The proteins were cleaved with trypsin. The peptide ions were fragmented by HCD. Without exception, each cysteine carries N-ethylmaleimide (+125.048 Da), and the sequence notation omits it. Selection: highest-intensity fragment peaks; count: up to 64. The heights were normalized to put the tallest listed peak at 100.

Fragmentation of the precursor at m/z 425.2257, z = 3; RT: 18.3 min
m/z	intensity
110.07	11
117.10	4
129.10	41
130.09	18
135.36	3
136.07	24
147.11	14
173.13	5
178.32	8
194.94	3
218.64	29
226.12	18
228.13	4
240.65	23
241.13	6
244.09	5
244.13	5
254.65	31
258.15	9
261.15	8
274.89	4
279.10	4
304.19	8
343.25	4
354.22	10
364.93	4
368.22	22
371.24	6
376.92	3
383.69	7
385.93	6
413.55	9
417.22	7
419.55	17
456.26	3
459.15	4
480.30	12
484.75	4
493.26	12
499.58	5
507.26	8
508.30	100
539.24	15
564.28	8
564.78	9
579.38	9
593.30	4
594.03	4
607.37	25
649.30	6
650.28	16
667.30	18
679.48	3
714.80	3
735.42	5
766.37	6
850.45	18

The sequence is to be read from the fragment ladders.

The neutral mass calculated from the precursor m/z 425.2257 and charge 3+ is 1272.655 Da.

Take water plus a proton (19.018) as the start and read the y series from the C-terminus:
y1 147.11: +128.09 = K
y2 261.15: +114.04 = N
y4 539.24: +278.09 = maybe D + Y, or F + M, or M + M(+15.99); order not shown
y5 667.30: +128.06 = Q
y6 766.37: +99.07 = V
Whole peptide (MH+) minus the last y ion: 507.29 = a gap that this step does not resolve

Starting from a proton (1.007), the b series reads from the N-terminus:
b2 258.15: +257.14 = maybe E + K, or R + T; order not shown
b3 371.24: +113.09 = L/I
b4 508.30: +137.06 = H
b5 607.37: +99.07 = V
b6 735.42: +128.05 = Q
b7 850.45: +115.03 = D
Beyond the last b ion, up to the whole peptide (MH+, less water): 405.20 = a gap that this step does not resolve

From b 850.45, y 261.15 and the neutral mass: 163.07 = Y

Putting the steps together: {257.14}LHVQDYNK. This is not a full sequence. L is written for L/I.

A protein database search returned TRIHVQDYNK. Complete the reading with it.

257.14: TR, 257.149 by calculation
The whole peptide comes to 1272.657 Da, against 1272.655 measured.

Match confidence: confident
Peak identities:
| m/z | ion |
|---|---|
| 110.07 | immonium H |
| 129.10 | y1-H2O |
| 130.09 | y1-NH3 |
| 136.07 | immonium Y |
| 147.11 | y1 |
| 228.13 | int VQ |
| 241.13 | b2-NH3 |
| 244.09 | int QD |
| 244.13 | y2-NH3 |
| 254.65 | b4++ |
| 258.15 | b2 |
| 261.15 | y2 |
| 279.10 | int DY |
| 304.19 | b5++ |
| 343.25 | a3 |
| 354.22 | b3-NH3 |
| 368.22 | b6++ |
| 371.24 | b3 |
| 383.69 | y6++ |
| 417.22 | b7-NH3++ |
| 419.55 | p-NH3+++ |
| 480.30 | a4 |
| 507.26 | b8++ |
| 508.30 | b4 |
| 539.24 | y4 |
| 564.28 | b9++ |
| 564.78 | b9++ isotope |
| 607.37 | b5 |
| 649.30 | y5-H2O |
| 650.28 | y5-NH3 |
| 667.30 | y5 |
| 735.42 | b6 |
| 766.37 | y6 |
| 850.45 | b7 |